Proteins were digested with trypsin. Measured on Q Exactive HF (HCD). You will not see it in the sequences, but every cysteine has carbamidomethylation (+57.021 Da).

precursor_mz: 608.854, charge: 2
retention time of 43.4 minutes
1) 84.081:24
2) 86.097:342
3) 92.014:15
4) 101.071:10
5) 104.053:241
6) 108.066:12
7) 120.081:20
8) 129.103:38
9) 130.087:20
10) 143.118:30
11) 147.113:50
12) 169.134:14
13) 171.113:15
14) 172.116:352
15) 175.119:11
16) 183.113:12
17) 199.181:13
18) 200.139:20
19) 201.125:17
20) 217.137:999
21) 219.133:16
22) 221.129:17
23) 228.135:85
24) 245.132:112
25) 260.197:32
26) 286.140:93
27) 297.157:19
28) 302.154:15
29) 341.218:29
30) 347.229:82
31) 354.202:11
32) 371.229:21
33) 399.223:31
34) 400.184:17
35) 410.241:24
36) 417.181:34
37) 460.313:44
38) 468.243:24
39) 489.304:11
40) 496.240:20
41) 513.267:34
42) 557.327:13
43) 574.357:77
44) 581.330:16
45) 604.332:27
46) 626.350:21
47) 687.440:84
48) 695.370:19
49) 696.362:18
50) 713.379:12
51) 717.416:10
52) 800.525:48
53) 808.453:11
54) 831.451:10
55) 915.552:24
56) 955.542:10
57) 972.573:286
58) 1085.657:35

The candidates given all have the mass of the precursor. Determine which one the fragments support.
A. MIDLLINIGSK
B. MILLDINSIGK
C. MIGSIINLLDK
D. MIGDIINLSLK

Answer: D, MIGDIINLSLK.

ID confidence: confident
Explained peaks: immonium K-NH3 = 84.081, immonium L/I = 86.097, immonium M = 104.053, y1-H2O = 129.103, y1-NH3 = 130.087, int IG-CO = 143.118, y1 = 147.113, int IG = 171.113, int LS-H2O = 183.113, int IN-CO = 200.139, int LS = 201.125, a2 = 217.137, int IN = 228.135, b2 = 245.132, y2 = 260.197, int IGD = 286.140, b3 = 302.154, int IIN = 341.218, y3 = 347.229, int IGDI = 399.223, b4 = 417.181, y4 = 460.313, y5-NH3 = 557.327, y5 = 574.357, y6 = 687.440, y7 = 800.525, y8 = 915.552, y9-NH3 = 955.542, y9 = 972.573, y10 = 1085.657